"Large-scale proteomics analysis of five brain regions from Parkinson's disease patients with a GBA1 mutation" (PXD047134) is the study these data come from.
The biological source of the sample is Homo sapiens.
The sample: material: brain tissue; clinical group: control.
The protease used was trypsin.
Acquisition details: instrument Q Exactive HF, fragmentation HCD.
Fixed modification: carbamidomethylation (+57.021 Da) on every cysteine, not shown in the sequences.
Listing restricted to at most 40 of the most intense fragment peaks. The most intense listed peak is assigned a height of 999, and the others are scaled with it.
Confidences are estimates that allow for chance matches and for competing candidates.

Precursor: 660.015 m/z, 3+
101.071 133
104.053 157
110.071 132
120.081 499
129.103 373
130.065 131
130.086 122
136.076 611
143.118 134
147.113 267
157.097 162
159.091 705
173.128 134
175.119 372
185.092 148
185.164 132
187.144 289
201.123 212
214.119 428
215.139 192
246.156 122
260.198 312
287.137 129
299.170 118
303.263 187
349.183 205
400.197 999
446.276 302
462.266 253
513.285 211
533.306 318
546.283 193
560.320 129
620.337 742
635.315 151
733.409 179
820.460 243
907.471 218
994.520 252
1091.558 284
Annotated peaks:
104.053 → imm. M
175.119 → y1+
187.144 → a2+
215.139 → b2+
287.137 → int(TNA)
299.170 → int(NAL)
349.183 → y3+
462.266 → y4+
533.306 → y5+
546.283 → y11++
620.337 → y6+
733.409 → y7+
820.460 → y8+
907.471 → y9+
994.520 → y10+
1091.558 → y11+
Leading candidate: LTNALVGMSPSSSLSALSSR (prob. 0.99)
Modifications: none
Explained intensity: 38%
Cleavages seen: 11 of 19
Source protein: Isoform 2 of Kinesin-like protein KIF1A (KIF1A, Q12756-2)
Protein's organism: Homo sapiens
Observed mass: 1977.023 Da